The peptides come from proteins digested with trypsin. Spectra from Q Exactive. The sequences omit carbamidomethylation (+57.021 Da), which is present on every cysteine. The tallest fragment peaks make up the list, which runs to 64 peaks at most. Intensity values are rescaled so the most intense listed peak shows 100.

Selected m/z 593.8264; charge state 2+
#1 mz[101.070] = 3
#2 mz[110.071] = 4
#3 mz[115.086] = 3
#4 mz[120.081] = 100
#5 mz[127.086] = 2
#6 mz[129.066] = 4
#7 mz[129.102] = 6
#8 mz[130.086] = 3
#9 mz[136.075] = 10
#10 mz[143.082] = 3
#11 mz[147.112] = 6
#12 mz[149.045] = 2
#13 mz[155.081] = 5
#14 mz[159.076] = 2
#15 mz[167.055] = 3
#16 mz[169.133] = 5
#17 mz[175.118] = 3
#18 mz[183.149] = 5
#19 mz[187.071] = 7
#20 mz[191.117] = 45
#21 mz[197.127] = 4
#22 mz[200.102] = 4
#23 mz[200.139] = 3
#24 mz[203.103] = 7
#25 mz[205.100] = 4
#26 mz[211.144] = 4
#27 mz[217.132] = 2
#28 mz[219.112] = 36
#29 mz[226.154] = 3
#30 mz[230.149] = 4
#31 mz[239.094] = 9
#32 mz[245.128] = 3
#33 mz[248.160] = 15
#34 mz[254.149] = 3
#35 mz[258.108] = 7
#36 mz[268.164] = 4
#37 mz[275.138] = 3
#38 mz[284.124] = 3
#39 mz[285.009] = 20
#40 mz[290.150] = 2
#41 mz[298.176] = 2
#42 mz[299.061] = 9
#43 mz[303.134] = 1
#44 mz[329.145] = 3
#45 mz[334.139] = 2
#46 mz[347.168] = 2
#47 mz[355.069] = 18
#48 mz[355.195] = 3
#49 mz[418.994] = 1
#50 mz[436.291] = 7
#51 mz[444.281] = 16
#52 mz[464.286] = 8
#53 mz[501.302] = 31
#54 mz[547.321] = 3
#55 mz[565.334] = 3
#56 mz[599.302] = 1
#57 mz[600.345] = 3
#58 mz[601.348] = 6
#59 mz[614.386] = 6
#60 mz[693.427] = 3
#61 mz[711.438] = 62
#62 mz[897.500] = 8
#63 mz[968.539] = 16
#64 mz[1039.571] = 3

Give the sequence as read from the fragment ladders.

The uncharged mass of the precursor at m/z 593.8264 (2+) is 1185.638 Da.

y fragments, read from the C-terminus, starting with one water and one proton (19.018):
y1 147.112: +128.094 = K
y2 248.160: +101.048 = T
y4 444.281: +196.121 = tentatively P + V, order unknown
y5 501.302: +57.021 = G
y6 614.386: +113.084 = L/I
y7 711.438: +97.052 = P
y ion 897.500: +186.062 = tentatively W, or A + D, or E + G, order unknown
y ion 968.539: +71.039 = A
y ion 1039.571: +71.032 = A
Final y -> MH+: 147.07 = F

Series: b; read from: N-terminus; start: a proton (1.007):
b2 219.112: +218.105 = tentatively A + F, order unknown
b3 290.150: +71.038 = A
b4 347.168: +57.018 = G

Across the two ladders, b 347.168 to the complement of y 711.438: 129.05 = E

Putting the steps together: FAAGEPLG(196.121 Da)TK. This is not a full sequence. L = Leu or Ile.

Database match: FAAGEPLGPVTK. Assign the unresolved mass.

196.121: PV, 196.121 by calculation
Calculated mass 1185.639 Da; observed 1185.638 Da.

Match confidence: 0.99
Peak labels: [(101.070, "int. AG-CO"), (115.086, "int. AA-CO"), (120.081, "imm. F"), (127.086, "int. GP-CO"), (129.066, "int. AG"), (129.102, "y1-H2O"), (130.086, "y1-NH3"), (143.082, "int. AA"), (147.112, "y1"), (155.081, "int. GP"), (159.076, "int. GE-CO"), (169.133, "int. PV-CO"), (183.149, "int. PL-CO"), (187.071, "int. GE"), (191.117, "a2"), (197.127, "int. PV"), (200.102, "int. AAG"), (211.144, "int. PL"), (219.112, "b2"), (230.149, "y2-H2O"), (248.160, "y2"), (254.149, "int. GPV"), (258.108, "int. AGE"), (268.164, "int. PLG"), (284.124, "int. GEP"), (290.150, "b3"), (298.176, "int. PVT"), (329.145, "int. AAGE"), (347.168, "b4"), (355.195, "int. GPVT"), (444.281, "y4"), (464.286, "int. PLGPV"), (501.302, "y5"), (565.334, "int. PLGPVT"), (614.386, "y6"), (693.427, "y7-H2O"), (711.438, "y7"), (897.500, "y9"), (968.539, "y10"), (1039.571, "y11")]